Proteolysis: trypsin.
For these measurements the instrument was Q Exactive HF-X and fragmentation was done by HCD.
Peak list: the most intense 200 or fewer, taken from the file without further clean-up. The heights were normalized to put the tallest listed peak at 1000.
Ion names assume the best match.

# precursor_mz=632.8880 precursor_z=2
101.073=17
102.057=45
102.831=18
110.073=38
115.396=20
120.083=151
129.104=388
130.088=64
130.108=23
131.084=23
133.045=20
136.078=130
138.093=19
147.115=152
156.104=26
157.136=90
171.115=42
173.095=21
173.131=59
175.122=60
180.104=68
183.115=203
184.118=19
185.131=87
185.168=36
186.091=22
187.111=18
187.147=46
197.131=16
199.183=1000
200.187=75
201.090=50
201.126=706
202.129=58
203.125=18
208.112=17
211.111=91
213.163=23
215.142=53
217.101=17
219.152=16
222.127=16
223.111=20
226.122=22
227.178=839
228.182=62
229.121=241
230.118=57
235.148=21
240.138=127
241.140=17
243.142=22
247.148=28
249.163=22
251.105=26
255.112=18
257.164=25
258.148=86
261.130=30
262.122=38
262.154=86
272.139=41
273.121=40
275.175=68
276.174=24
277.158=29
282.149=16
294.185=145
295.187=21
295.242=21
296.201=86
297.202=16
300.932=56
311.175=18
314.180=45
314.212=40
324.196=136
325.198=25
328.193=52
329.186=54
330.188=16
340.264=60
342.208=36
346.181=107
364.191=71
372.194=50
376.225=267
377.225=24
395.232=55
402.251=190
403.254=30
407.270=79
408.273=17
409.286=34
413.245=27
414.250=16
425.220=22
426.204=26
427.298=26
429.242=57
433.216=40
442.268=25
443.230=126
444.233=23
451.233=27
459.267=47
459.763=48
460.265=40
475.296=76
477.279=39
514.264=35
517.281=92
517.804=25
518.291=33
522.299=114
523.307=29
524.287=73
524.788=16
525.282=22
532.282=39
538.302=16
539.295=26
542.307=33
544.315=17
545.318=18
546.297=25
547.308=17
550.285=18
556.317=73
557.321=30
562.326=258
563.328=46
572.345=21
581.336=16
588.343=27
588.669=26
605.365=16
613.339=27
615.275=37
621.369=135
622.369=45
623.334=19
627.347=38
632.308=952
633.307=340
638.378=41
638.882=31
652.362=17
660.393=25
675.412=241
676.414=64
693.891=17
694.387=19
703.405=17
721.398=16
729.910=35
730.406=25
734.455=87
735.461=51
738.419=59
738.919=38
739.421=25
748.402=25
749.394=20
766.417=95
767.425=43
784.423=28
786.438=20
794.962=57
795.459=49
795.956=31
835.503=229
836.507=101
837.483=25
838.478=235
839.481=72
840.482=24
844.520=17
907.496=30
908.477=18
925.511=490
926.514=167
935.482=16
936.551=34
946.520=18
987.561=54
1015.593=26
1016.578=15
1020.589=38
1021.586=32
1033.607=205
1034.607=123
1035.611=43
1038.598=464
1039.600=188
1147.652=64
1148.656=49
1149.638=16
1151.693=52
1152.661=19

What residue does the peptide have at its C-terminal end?
It is lysine (K).

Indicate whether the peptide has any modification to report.
No, none.

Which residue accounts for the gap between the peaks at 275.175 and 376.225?
The step is 101.050; threonine (T) has residue mass 101.048 and matches it.

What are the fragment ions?
101.073 immonium Q | 129.104 y1-H2O | 130.088 y1-NH3 | 130.108 y1-H2O 13C | 136.078 immonium Y | 147.115 y1 | 173.131 internal LS-CO | 183.115 internal LS-H2O | 184.118 internal LS-H2O 13C | 187.111 internal SV | 199.183 a2 | 200.187 a2 13C | 201.126 internal LS | 202.129 internal LS 13C | 223.111 internal SY-CO | 227.178 b2 | 228.182 b2 13C | 230.118 internal TQ | 249.163 internal YL-CO | 251.105 internal SY | 257.164 y2-H2O | 258.148 y2-NH3 | 275.175 y2 | 277.158 internal YL | 296.201 internal LLS-H2O | 297.202 internal LLS-H2O 13C | 311.175 internal VTQ-H2O | 314.212 internal LLS | 329.186 internal VTQ | 330.188 internal VTQ 13C | 340.264 b3 | 346.181 internal LSY-H2O | 364.191 internal LSY | 376.225 y3 | 377.225 y3 13C | 409.286 b4-H2O | 427.298 b4 | 475.296 y4 | 477.279 internal LLSY | 544.315 y5-H2O | 562.326 y5 | 563.328 y5 13C | 675.412 y6 | 676.414 y6 13C | 838.478 y7 | 839.481 y7 13C | 840.482 y7 13C2 | 907.496 y8-H2O | 908.477 y8-NH3 | 925.511 y8 | 926.514 y8 13C | 1020.589 y9-H2O | 1021.586 y9-H2O 13C | 1038.598 y9 | 1039.600 y9 13C | 1151.693 y10

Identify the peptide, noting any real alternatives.
1. LLLSYLSVTQK (99%)

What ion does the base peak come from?
The identity of the m/z 199.183 peak is a2: the first 2 residues (LL), charge 1+, minus CO.

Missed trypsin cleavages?
No missed sites.